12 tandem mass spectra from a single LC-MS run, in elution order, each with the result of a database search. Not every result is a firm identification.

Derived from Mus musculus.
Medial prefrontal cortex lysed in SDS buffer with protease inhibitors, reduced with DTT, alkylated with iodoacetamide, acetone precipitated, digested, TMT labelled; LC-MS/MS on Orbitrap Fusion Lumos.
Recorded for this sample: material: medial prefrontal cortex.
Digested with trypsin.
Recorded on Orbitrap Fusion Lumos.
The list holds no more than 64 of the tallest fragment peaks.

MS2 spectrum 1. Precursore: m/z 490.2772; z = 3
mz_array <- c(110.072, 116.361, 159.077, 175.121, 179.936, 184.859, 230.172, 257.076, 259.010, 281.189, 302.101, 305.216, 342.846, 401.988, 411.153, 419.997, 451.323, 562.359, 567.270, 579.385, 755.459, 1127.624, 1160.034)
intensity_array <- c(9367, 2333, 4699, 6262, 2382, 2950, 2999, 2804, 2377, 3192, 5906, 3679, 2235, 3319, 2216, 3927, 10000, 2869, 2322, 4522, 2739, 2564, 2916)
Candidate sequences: none found

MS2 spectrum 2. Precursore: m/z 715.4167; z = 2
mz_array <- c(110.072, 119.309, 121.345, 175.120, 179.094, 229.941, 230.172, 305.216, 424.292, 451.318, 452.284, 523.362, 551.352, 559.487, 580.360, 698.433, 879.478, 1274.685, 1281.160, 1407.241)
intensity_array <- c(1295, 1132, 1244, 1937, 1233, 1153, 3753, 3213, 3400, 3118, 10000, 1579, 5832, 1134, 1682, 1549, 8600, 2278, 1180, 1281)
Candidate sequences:
#1 (tmtpro)-FVPSDEK(tmtpro) (confidence 0.60)
Labelled peaks: intact tag 305.216, a1 424.292, y1 451.318, b1 452.284, a2 523.362, b2 551.352, y2 580.360, y5 879.478

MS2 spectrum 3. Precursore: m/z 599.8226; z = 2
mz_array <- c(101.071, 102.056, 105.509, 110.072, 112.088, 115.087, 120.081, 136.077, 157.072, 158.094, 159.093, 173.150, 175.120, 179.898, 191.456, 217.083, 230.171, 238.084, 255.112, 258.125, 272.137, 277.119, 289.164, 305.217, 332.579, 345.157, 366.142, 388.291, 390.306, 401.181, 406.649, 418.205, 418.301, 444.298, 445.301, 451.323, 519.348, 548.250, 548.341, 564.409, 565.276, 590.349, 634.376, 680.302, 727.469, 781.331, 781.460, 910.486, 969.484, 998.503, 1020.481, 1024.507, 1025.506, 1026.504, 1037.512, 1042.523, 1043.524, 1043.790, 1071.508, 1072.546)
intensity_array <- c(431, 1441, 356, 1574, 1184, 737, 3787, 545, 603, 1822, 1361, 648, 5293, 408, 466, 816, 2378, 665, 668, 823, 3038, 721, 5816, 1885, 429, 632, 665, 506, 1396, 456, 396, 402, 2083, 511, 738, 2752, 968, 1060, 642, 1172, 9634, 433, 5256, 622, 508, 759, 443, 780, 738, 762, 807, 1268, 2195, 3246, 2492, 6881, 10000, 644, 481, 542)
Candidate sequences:
#1 (tmtpro)-ITDFENR (confidence 0.90)
Labelled peaks: imm. E 102.056, imm. R-NH3 112.088, imm. F 120.081, y1-NH3 158.094, y1 175.120, int. TD 217.083, y2-NH3 272.137, int. FE 277.119, y2 289.164, intact tag 305.217, a1 390.306, y3-NH3 401.181, y3 418.205, b1 418.301, b2 519.348, y4-NH3 548.250, y4 565.276, b3 634.376, y5 680.302, b5 910.486

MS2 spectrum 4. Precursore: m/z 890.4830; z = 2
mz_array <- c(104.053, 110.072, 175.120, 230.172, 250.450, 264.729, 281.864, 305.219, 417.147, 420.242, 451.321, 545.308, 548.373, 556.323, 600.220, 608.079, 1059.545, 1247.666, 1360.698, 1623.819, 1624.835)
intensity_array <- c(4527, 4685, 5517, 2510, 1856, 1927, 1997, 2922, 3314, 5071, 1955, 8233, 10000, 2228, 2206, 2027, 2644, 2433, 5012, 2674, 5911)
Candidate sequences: no confident match

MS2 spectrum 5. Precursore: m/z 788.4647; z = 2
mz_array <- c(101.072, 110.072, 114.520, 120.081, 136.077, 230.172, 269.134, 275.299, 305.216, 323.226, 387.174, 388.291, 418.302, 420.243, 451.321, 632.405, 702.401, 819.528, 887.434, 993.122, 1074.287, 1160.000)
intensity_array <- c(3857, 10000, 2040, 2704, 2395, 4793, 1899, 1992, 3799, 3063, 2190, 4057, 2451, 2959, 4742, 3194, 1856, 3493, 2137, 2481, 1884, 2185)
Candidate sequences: not identified

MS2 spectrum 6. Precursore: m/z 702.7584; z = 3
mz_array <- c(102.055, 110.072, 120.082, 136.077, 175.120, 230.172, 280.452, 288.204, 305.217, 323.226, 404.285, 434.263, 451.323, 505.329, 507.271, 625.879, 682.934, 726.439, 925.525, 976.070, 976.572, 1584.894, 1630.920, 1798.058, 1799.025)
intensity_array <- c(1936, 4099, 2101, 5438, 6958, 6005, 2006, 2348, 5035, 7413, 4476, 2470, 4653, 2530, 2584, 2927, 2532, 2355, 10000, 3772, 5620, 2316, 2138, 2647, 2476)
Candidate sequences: none found

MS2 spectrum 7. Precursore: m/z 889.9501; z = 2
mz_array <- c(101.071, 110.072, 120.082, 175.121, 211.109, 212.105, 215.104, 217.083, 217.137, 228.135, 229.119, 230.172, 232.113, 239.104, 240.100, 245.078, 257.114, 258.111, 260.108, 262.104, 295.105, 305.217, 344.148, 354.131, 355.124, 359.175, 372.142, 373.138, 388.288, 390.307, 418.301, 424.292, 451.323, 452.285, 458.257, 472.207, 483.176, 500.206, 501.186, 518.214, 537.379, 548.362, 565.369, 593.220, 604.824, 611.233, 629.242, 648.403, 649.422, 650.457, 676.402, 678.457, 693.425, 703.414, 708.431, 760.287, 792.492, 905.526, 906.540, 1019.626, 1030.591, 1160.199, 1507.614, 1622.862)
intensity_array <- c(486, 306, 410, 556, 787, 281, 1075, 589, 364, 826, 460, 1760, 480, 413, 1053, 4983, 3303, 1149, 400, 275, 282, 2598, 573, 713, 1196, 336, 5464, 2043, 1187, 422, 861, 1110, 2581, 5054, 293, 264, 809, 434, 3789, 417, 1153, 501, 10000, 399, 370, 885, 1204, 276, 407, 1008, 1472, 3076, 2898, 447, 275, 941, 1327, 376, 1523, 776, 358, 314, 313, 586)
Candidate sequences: no reliable match

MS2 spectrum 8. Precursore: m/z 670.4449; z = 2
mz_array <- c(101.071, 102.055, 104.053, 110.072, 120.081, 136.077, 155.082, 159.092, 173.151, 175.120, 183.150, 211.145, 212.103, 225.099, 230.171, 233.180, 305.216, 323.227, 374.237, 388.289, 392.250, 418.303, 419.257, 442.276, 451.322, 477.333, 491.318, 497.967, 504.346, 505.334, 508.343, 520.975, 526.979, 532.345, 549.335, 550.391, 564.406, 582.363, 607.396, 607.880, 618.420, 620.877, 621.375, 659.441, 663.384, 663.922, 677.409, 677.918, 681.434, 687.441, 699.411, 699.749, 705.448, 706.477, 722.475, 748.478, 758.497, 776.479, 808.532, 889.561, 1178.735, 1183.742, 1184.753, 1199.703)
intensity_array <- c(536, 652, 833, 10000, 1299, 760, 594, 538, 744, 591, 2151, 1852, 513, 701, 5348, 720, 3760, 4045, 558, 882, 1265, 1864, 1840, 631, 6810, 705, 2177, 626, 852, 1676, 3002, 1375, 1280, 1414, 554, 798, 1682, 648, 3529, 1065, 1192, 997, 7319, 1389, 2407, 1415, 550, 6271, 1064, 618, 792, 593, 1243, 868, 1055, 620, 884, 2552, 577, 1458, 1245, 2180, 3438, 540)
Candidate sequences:
#1 (tmtpro)-SLISALK(tmtpro) (confidence 0.85)
Labelled peaks: intact tag 305.216, b1 392.250, y1 451.322, a2 477.333, b2 505.334, y2 564.406, b3 618.420, b4-H2O 687.441, b4 705.448, y4 722.475, b5 776.479, b6 889.561

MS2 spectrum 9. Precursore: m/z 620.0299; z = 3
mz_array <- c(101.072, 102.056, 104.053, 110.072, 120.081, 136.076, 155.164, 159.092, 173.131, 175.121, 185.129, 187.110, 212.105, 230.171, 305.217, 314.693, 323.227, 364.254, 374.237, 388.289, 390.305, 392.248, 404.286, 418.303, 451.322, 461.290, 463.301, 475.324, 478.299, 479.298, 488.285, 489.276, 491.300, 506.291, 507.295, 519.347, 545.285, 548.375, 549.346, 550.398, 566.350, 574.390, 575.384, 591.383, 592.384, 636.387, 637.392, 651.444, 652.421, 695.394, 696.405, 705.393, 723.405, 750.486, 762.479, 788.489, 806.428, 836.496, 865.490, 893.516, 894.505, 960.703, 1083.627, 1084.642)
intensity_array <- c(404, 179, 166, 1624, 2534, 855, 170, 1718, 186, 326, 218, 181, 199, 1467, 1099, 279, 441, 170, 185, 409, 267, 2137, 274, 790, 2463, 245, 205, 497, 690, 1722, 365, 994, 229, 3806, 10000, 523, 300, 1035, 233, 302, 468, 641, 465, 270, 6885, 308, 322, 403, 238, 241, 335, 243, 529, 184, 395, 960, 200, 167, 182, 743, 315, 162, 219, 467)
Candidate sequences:
#1 (tmtpro)-SPFSLGWQTVK(tmtpro) (confidence 0.90)
Labelled peaks: imm. Q 101.072, imm. F 120.081, imm. W 159.092, intact tag 305.217, a1 364.254, b1 392.248, y1 451.322, y2 550.398, b3 636.387, y3 651.444, b4-H2O 705.393, b4 723.405, y4-NH3 762.479, b5 836.496, b6 893.516

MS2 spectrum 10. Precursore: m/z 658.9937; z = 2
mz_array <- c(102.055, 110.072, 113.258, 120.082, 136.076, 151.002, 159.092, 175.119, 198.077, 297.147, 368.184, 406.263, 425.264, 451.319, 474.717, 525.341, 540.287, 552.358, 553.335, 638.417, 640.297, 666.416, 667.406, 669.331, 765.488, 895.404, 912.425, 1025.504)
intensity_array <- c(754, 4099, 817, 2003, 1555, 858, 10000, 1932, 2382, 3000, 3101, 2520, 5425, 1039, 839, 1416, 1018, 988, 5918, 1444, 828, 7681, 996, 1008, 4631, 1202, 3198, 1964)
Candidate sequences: no confident match
Part of the spectrum fits: (tmtpro)-TFLVWINEEDHLR, charge 3, m/z 659.36; its peaks: y1 175.119, y3 425.264, y4 540.287, b2 553.335, b3 666.416, y5 669.331, b4 765.488, y8 1025.504

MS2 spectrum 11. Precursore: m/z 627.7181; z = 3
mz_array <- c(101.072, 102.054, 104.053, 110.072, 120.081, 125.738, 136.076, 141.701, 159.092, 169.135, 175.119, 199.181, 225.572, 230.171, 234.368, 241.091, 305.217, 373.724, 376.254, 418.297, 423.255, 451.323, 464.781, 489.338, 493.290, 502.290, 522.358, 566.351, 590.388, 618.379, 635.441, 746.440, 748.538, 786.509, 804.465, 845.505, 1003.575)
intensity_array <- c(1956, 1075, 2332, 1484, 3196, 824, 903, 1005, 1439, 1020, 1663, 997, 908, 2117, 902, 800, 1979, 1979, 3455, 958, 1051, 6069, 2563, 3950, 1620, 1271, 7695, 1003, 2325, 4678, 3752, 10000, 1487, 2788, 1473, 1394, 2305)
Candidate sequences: unassigned

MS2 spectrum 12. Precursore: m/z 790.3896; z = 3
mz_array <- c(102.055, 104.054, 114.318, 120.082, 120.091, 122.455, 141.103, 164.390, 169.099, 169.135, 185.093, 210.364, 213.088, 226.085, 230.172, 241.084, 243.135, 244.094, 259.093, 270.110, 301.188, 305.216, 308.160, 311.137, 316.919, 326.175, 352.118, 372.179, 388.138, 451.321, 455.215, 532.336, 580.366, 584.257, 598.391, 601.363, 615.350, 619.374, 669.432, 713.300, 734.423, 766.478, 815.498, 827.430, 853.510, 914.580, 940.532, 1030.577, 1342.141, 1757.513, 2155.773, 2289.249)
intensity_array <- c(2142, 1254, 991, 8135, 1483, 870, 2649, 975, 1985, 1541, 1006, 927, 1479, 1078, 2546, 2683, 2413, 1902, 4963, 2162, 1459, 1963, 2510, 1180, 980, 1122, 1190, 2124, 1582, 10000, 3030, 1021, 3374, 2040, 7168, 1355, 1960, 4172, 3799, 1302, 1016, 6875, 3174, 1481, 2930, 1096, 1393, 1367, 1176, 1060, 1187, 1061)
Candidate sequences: not identified